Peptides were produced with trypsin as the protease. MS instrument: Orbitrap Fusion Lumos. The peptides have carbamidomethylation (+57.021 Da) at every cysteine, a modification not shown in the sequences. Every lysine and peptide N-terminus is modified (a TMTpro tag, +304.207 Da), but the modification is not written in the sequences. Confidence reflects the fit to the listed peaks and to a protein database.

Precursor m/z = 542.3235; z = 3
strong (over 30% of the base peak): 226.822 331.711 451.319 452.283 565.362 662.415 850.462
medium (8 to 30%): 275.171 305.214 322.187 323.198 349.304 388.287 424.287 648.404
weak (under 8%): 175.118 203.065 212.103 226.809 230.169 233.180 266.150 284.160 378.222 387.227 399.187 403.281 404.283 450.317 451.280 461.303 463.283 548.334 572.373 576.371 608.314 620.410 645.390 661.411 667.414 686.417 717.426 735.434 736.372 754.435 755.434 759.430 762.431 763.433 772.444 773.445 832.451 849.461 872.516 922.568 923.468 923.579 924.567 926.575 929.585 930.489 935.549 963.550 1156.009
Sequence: FPVSDLPNK
Estimated confidence: near certain, 99%
Modifications: only the fixed ones
Chemical formula: C63[13C]14H123N13[15N]4O20
Precursor mass error: +0.3 ppm
Matched intensity: 67%
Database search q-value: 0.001
Order not shown by the fragments: P2-V3
Annotated peaks: 203.065 is internal SD, 212.103 is internal PN, 266.150 is internal PVS-H2O, 284.160 is internal PVS, 305.214 is tag ion, 323.198 is y3-NH3(2+), 331.711 is y3(2+), 399.187 is internal PVSD, 424.287 is a1, 451.319 is y1, 452.283 is b1, 548.334 is y2-NH3, 565.362 is y2, 620.410 is a3, 645.390 is y3-NH3, 648.404 is b3, 662.415 is y3, 717.426 is b4-H2O, 735.434 is b4, 832.451 is b5-H2O, 850.462 is b5, 872.516 is y5-H2O, 935.549 is a6, 963.550 is b6
Likely also present: SALNSLQGAFSAR (3+, m/z 542.64): 175.118 is y1, 463.283 is b2, 576.371 is b3, 608.314 is y6, 736.372 is y7, 849.461 is y8